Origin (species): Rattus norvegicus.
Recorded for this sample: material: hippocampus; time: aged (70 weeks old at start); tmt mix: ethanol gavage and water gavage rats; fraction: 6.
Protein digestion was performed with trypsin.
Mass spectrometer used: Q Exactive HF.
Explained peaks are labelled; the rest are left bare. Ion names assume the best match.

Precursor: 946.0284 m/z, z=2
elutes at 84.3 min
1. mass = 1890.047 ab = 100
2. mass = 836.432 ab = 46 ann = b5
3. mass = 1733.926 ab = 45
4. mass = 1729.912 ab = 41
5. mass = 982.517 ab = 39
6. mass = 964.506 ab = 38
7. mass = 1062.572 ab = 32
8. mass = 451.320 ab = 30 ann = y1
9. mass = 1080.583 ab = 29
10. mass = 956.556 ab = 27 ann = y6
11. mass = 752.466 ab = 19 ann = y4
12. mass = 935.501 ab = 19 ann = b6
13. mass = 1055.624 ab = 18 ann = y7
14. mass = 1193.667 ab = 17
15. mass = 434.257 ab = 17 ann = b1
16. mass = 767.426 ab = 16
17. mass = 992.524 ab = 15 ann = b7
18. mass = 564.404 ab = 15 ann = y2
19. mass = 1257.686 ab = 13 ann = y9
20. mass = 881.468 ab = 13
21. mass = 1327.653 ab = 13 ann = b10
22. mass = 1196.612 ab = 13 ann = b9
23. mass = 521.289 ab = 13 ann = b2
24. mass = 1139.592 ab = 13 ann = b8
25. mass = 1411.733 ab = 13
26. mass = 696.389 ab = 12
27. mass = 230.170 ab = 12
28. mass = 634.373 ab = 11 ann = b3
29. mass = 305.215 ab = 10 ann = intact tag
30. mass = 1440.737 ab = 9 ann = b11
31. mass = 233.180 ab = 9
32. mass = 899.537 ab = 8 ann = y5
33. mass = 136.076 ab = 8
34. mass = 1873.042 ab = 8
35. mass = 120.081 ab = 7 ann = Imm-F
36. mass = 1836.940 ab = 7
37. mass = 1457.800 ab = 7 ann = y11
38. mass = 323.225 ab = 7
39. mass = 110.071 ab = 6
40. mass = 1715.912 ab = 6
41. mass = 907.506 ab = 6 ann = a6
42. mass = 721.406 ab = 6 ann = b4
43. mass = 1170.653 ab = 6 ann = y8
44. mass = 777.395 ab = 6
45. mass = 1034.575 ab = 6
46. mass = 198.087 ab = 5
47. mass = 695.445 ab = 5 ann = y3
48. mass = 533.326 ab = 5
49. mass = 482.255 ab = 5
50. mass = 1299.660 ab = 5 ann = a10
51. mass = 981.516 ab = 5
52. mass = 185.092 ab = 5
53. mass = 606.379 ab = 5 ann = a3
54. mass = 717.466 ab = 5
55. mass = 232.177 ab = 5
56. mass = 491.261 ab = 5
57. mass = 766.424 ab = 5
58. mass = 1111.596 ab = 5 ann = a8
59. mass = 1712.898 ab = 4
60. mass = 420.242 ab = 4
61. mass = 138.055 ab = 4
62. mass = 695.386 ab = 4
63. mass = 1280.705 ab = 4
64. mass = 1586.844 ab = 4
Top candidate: (+304.21)-ESISDVGFGMLK(+304.21)
Certainty: secure, 99%
Not ruled out: none in contention
Molecular formula: C72[13C]14H141N15[15N]4O25S | Monoisotopic mass: 1890.0418 Da | Mass error: +0.2 ppm